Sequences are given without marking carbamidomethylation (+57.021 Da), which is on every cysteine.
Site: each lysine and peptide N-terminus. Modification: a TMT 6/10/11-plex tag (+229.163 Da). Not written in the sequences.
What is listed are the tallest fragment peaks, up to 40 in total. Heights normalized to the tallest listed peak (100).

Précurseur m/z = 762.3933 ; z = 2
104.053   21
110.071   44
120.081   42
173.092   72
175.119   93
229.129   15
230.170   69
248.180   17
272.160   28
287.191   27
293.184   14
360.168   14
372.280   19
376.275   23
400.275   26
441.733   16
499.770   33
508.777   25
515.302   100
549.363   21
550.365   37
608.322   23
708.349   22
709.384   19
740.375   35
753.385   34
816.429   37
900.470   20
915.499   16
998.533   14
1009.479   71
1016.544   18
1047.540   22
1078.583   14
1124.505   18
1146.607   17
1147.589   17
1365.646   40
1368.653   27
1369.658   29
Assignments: {"104.05": "immonium M", "173.09": "internal TA", "175.12": "y1", "229.13": "y2-NH3", "230.17": "intact tag", "287.19": "b1", "360.17": "y3-NH3", "372.28": "a2", "400.28": "b2", "515.30": "b3", "708.35": "y6", "753.39": "p-H2O++", "816.43": "b6", "915.50": "b7", "998.53": "b8-H2O", "1009.48": "y9", "1016.54": "b8", "1124.51": "y10", "1147.59": "b9"}
Rank 1: GIDTAEVTMMAR (0.99)
Mods: only the fixed ones; Error: +2.2 ppm; Backbone bonds with an ion: 8 of 11; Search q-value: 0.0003; Protein match: (Fe-S)-binding protein (DQK91_17340, A0A6P1ZEM3); Measured neutral mass: 1522.772 Da

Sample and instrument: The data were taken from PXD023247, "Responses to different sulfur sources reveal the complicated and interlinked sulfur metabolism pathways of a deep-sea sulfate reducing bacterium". The biological source of the sample is Oceanidesulfovibrio marinus. The sample: run type: fraction series; strain: CS1; material: cells. Digestion: trypsin. Spectra were recorded on Q Exactive Plus using HCD fragmentation.